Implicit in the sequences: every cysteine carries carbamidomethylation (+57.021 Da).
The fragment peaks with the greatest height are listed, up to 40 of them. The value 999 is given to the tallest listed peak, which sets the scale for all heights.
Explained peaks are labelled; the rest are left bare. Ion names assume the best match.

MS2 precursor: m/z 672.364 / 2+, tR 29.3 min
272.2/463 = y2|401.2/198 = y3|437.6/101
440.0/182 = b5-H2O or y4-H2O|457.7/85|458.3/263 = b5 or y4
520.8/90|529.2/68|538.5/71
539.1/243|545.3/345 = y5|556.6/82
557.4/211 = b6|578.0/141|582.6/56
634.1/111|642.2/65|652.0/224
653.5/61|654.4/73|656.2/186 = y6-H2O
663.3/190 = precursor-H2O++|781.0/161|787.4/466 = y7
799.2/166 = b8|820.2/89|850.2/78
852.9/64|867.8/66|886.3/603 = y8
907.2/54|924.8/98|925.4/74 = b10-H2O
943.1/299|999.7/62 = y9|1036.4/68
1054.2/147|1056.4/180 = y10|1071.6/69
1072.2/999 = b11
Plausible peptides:
- TSVGLVLESGEPR [99%]
Source protein: Glutamate synthase (NADH) large subunit (C8U37_10539, A0A2T5IMV9)
Residues: 661-673
Measured neutral mass: 1342.713 Da
Order taken from the database: T1-V3, L7-E8, S9-G10, P12-R13

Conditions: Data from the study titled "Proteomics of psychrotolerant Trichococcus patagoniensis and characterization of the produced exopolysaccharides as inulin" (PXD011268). The sample originates from Trichococcus patagoniensis. Conditions of this sample: strain: DSM 18806T; material: cells; treatment: growth at 30 °C; extract: French press lysate, in-gel tryptic digest; fraction: gel slice d. Digestion: trypsin. Spectra from LTQ Orbitrap, fragmentation method CID. Fragment masses are of low resolution, good to about 0.5 m/z.